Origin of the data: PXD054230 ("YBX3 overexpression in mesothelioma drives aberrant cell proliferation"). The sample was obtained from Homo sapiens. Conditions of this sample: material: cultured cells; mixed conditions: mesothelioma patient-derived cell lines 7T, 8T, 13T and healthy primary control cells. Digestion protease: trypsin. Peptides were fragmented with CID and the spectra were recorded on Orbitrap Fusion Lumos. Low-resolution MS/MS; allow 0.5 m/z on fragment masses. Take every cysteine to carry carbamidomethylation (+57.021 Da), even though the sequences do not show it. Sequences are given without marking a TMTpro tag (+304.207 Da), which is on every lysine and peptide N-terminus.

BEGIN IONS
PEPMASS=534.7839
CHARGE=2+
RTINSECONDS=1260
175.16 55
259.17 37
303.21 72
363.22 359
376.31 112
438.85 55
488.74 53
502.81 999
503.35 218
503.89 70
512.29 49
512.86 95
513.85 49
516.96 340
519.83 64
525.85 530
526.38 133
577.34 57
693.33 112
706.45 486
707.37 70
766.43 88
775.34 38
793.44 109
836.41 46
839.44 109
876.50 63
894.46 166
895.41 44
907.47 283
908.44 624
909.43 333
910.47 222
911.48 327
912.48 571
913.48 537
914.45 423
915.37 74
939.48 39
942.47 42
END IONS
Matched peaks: {"175.16": "y1", "259.17": "y2-NH3", "363.22": "y3", "376.31": "b1", "525.85": "precursor-H2O 2+", "577.34": "b3", "693.33": "y6", "706.45": "b4", "707.37": "b4 M+1", "775.34": "b5-H2O", "793.44": "b5", "876.50": "b6-H2O", "894.46": "b6", "895.41": "b6 M+1"}
Best match: ASNESTR
Assignment confidence: 99%
Modified residues: only the fixed ones; Precursor mass error: +0.1 ppm; Species: Homo sapiens; Order not fixed by the main ion series: S2-N3